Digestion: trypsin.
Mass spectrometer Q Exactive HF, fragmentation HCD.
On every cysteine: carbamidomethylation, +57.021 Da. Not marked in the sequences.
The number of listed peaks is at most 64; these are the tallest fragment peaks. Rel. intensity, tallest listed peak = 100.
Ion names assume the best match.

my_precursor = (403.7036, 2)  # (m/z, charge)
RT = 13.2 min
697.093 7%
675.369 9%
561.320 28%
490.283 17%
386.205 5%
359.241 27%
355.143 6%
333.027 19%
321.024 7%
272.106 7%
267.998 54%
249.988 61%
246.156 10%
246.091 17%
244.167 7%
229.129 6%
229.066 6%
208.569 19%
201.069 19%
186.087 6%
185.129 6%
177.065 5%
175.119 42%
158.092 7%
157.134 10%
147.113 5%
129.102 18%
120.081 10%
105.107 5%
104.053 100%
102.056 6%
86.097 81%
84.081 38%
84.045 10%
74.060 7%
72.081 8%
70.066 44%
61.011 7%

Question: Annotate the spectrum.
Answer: 175.12 y_1 +R; 246.16 y_2 +A; 359.24 y_3 +L; 490.28 y_4 +M; 561.32 y_5 +A; 675.37 y_6 +N; 246.09 b_2 +MN; 158.09 y_1-NH3; 229.13 y_2-NH3; 229.07 b_2-NH3; 157.13 int(LA-CO); 185.13 int(LA); 186.09 int(NA); 86.10 imm(L/I); 104.05 imm(M)

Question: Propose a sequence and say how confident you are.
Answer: MNAMLAR
Assignment confidence: 99%